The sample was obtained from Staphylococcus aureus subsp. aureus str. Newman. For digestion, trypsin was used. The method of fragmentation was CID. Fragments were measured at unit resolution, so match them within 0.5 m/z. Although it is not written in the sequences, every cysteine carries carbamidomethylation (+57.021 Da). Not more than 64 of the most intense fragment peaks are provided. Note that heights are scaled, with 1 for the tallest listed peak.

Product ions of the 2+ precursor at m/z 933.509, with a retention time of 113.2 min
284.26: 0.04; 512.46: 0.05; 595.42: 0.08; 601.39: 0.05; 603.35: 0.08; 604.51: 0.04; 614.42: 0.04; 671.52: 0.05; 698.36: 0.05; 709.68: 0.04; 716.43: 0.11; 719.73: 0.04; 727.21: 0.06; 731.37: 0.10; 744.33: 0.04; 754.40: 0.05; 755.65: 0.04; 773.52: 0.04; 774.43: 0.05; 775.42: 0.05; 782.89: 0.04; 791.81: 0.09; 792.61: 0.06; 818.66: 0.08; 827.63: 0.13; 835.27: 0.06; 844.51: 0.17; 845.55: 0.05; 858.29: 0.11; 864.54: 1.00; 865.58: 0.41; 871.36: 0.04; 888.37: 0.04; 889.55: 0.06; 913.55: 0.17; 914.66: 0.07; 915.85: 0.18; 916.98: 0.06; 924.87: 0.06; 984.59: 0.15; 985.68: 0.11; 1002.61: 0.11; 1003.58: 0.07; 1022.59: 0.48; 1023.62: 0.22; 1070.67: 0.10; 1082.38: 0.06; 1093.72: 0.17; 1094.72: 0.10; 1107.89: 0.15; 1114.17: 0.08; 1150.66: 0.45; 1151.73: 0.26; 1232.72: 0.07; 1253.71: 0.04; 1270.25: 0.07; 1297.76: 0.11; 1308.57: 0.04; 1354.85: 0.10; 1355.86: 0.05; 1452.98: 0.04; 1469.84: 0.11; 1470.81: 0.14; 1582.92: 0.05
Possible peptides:
1) VIAIDGFGASAPGDLVVEK[+8.0142], probability 99%
Elemental formula: C78[13C]6H136N18[15N]2O27 | Calculated mass: 1865.0026 Da | Intensity explained: 66% | Source protein: Transketolase (tkt, P66962) | Neutral mass: 1865.003 Da
Annotated peaks: 512.46: b5 | 595.42: y5 | 698.36: b7-H2O | 716.43: b7 | 773.52: b8 | 827.63: y17^2+ | 844.51: b9 | 845.55: b9 13C | 864.54: y8 | 865.58: y8 13C | 913.55: b10-H2O | 914.66: b10-H2O 13C | 984.59: b11-H2O | 985.68: b11-H2O 13C | 1002.61: b11 | 1003.58: b11 13C | 1022.59: y10 | 1023.62: y10 13C | 1093.72: y11 | 1094.72: y11 13C | 1150.66: y12 | 1151.73: y12 13C | 1253.71: b14-H2O | 1297.76: y13 | 1354.85: y14 | 1355.86: y14 13C | 1469.84: y15